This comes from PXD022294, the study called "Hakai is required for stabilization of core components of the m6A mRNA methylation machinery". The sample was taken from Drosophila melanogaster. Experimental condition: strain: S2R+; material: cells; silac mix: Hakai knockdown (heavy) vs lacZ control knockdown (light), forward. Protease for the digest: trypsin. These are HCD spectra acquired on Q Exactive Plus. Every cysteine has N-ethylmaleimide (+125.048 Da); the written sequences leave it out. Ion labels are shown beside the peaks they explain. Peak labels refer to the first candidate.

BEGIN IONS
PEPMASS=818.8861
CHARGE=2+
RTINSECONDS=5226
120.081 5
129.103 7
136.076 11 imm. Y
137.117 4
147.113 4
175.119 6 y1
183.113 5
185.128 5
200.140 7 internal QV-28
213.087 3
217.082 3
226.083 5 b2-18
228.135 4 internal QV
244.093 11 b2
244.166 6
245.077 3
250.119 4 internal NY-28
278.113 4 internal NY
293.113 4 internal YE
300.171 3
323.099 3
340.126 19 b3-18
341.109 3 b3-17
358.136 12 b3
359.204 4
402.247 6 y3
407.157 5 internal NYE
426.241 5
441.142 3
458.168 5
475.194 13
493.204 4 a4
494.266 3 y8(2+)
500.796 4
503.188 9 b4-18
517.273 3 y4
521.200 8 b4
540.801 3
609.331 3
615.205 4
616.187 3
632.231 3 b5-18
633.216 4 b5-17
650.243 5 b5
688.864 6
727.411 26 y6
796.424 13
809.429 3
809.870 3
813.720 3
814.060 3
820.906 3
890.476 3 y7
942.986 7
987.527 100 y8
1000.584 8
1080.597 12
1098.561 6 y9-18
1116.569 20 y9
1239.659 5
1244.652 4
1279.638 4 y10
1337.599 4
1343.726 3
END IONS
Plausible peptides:
- ENNYEPYPLDQVR [secure, 99%]
PTMs: none
Monoisotopic mass: 1635.7529 Da
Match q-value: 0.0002
Observed mass: 1635.758 Da